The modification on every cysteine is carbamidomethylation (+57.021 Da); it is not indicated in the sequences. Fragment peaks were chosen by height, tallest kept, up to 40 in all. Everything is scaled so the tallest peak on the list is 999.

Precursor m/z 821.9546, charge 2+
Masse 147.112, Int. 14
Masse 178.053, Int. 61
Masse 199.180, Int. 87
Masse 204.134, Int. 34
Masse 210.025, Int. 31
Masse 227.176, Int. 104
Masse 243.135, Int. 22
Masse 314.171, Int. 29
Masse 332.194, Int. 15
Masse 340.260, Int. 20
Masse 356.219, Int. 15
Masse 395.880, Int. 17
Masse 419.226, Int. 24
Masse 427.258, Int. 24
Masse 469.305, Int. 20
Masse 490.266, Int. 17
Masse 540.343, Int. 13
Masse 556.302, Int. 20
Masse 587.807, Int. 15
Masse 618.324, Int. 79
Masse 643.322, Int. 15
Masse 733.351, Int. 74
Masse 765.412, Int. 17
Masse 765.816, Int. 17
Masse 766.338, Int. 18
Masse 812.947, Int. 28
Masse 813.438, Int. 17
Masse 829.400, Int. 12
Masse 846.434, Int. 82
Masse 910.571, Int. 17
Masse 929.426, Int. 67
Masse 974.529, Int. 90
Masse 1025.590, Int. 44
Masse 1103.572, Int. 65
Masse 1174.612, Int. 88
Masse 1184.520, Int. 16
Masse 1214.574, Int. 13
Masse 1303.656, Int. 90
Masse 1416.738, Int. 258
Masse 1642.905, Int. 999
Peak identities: 147.11 is y(1) | 199.18 is a(2) | 204.13 is y(2) | 227.18 is b(2) | 243.14 is internal LE | 314.17 is internal LEA | 332.19 is y(3) | 340.26 is b(3) | 356.22 is internal ILE | 419.23 is y(4) | 427.26 is internal ILEA | 469.31 is b(4) | 490.27 is y(5) | 540.34 is b(5) | 587.81 is y(12)^2 | 618.32 is y(7) | 643.32 is y(13)-H2O^2 | 733.35 is y(8) | 765.41 is y(15)^2 | 812.95 is p-H2O^2 | 813.44 is p-NH3^2 | 829.40 is y(9)-NH3 | 846.43 is y(9) | 910.57 is b(8) | 974.53 is y(10) | 1025.59 is b(9) | 1103.57 is y(11) | 1174.61 is y(12) | 1303.66 is y(13) | 1416.74 is y(14) | 1642.91 is p
Candidates:
- IILEAEKIDGAASQGK (0.99)
Modifications: none; Elemental formula: C71H123N19O25; Precursor mass error: +0.5 ppm; Explained intensity: 90%; Cleavages seen: 14 of 15; Measured neutral mass: 1641.895 Da; Order not shown by the fragments: G10-A11

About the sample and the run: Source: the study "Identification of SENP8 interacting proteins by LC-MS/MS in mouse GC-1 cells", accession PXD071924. The sample comes from Mus musculus. Sample details: strain: GC-1 spermatogonial cell line; material: cell lysate; genotype: Flag-SENP8 overexpression; extract: anti-Flag immunoprecipitation, in-gel digest. Proteolytic enzyme: trypsin. The peptides were measured on Orbitrap Fusion Lumos. Processing: isotope clusters collapsed and converted to charge 1; other peaks left as measured.